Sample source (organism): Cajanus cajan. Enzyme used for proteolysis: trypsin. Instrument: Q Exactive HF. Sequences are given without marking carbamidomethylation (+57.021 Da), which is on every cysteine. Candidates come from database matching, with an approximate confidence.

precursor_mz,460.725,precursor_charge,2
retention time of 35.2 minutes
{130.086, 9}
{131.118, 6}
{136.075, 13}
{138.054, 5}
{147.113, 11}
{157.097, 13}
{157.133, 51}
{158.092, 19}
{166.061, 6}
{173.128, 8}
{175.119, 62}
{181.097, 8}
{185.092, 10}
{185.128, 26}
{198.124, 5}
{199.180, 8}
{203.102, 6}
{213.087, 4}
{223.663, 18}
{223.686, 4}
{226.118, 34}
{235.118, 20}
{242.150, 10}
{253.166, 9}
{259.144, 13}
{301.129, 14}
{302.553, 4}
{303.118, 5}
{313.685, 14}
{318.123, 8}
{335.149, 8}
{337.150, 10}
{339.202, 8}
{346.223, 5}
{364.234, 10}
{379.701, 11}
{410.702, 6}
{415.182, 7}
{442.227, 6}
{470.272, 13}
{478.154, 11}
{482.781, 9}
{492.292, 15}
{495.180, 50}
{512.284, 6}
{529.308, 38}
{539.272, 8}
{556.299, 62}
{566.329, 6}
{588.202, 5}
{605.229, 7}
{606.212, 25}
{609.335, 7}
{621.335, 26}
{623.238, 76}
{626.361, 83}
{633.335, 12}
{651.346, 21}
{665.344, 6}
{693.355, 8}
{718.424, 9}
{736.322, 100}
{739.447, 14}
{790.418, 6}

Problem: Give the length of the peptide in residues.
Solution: Residues: 7.

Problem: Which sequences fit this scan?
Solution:
* ALLQCCR: 99%

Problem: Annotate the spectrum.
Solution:
175.12,y1
335.15,y2
495.18,y3
623.24,y4
736.32,y5
185.13,b2
158.09,y1-NH3
318.12,y2-NH3
478.15,y3-NH3
605.23,y4-H2O
606.21,y4-NH3
157.13,a2